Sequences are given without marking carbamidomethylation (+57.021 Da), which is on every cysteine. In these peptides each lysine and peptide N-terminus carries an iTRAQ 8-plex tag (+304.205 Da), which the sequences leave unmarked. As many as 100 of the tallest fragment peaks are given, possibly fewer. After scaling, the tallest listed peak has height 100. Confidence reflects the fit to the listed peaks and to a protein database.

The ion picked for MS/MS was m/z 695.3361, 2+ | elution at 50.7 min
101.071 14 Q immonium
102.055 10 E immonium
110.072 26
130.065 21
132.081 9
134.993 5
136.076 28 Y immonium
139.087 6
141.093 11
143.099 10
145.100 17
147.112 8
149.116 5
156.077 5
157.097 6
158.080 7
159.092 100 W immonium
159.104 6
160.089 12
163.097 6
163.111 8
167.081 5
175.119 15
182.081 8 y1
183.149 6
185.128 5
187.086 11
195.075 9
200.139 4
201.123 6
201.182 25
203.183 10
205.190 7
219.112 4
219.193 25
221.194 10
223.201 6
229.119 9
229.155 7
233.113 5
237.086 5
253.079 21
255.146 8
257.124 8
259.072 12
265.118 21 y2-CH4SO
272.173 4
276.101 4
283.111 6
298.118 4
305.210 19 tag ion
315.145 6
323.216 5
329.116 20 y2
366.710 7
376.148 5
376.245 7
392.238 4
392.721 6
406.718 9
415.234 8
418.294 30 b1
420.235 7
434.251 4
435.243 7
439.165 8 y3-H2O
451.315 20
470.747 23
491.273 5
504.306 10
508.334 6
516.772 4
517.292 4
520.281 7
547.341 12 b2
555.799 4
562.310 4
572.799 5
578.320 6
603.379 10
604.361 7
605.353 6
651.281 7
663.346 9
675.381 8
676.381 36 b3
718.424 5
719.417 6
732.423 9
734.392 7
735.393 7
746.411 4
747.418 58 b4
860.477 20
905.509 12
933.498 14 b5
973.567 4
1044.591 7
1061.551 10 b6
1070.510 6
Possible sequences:
  LEEAWQM(+15.99)Y	high
Modifications: oxidation on M7
Elemental formula: C56[13C]7H92N13[15N]O19S
Mass error: -0.9 ppm
Organism: Penaeus vannamei
Observed mass: 1388.658 Da
Peptide ends: one end was not made by the enzyme

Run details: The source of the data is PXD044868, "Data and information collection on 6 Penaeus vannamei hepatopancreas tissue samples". The sample is from Penaeus vannamei. The proteins underwent trypsin digestion. Tandem mass spectra were obtained on Q Exactive HF.